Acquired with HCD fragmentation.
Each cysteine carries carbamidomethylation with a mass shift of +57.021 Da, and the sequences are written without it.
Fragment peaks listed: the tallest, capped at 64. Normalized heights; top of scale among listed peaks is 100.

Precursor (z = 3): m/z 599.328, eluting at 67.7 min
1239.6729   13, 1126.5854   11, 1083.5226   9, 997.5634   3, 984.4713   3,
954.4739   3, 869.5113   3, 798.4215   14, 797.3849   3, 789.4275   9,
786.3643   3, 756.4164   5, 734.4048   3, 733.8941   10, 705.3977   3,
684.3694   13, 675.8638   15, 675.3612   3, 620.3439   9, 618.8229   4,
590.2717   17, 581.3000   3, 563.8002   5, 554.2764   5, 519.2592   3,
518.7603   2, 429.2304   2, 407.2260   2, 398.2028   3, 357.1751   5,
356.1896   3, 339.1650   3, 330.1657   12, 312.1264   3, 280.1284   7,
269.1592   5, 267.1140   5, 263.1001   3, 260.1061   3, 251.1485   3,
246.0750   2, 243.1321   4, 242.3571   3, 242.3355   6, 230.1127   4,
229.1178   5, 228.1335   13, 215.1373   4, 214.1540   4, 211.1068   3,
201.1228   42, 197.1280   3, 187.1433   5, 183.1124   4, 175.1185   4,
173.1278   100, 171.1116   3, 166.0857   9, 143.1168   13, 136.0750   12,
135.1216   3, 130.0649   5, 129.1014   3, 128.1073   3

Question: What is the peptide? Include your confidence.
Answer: SLEVQLEQLRPFSHL (firm, 99%)

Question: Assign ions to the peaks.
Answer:
y2	269.1592
y3	356.1896
y6	756.4164
y7	869.5113
y8	997.5634
y9	1126.5854
y9^2+	563.8002
y10	1239.6729
y10^2+	620.3439
y11^2+	684.3694
y12^2+	733.8941
y13^2+	798.4215
b2	201.1228
b3	330.1657
b4	429.2304
y2-H2O	251.1485
y4-H2O^2+	243.1321
y11-H2O^2+	675.3612
y11-NH3^2+	675.8638
y13-H2O^2+	789.4275
b2-H2O	183.1124
a2	173.1278
int(EV-H2O)	211.1068
int(VQ)	228.1335
int(EV)	229.1178
int(EVQ-H2O)	339.1650
int(EVQ)	357.1751

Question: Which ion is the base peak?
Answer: The m/z 173.1278 peak is a2, meaning the first 2 residues (SL), charge 1+, minus CO.

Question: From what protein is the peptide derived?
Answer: RalBP1-associated Eps domain-containing protein 1 (REPS1, Q96D71), residues 782 to 796.